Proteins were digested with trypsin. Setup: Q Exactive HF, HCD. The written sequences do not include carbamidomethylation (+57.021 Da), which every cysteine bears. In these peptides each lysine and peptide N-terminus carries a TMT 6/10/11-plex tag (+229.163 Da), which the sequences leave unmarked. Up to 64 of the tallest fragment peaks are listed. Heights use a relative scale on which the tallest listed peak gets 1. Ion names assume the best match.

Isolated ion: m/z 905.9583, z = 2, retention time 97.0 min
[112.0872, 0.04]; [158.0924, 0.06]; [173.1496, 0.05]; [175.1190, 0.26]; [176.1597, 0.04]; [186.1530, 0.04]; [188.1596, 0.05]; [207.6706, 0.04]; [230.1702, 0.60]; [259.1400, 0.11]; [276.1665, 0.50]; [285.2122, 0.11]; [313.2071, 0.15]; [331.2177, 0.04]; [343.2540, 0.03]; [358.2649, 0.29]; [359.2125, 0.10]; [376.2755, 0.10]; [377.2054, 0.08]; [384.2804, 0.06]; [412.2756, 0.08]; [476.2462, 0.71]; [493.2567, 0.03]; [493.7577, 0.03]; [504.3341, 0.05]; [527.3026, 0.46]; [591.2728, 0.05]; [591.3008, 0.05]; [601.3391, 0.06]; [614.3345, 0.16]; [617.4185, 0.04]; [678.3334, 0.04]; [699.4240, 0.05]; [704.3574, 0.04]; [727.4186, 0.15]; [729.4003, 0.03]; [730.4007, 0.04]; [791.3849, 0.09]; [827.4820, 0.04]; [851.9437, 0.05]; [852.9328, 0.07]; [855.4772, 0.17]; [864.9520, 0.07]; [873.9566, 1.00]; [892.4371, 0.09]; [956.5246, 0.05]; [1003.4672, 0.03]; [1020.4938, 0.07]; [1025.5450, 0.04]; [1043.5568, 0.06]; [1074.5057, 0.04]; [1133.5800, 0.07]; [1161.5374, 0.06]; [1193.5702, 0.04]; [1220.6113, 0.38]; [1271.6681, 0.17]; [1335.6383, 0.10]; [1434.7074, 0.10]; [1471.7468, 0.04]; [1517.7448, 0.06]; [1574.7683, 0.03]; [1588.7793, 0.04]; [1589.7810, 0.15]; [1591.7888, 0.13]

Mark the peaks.
175.1190 y1
276.1665 y2
476.2462 y4
591.2728 y5
704.3574 y6
791.3849 y7
892.4371 y8
1020.4938 y9
1133.5800 y10
1220.6113 y11
1335.6383 y12
1434.7074 y13
377.2054 b1
591.3008 b3
678.3334 b4
158.0924 y1-NH3
259.1400 y2-NH3
1003.4672 y9-NH3
412.2756 b2-CH4SO
527.3026 b3-CH4SO
614.3345 b4-CH4SO
727.4186 b5-CH4SO
855.4772 b6-CH4SO
956.5246 b7-CH4SO
1043.5568 b8-CH4SO
1271.6681 b10-CH4SO
1471.7468 b12-CH4SO
1517.7448 b12-H2O
873.9566 parent-CH4SO++
112.0872 Imm-R-NH3
230.1702 cleaved tag

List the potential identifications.
M(ox)VDSLQTSLDAETR
Probability correct: 0.99

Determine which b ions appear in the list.
b1, b3 and b4.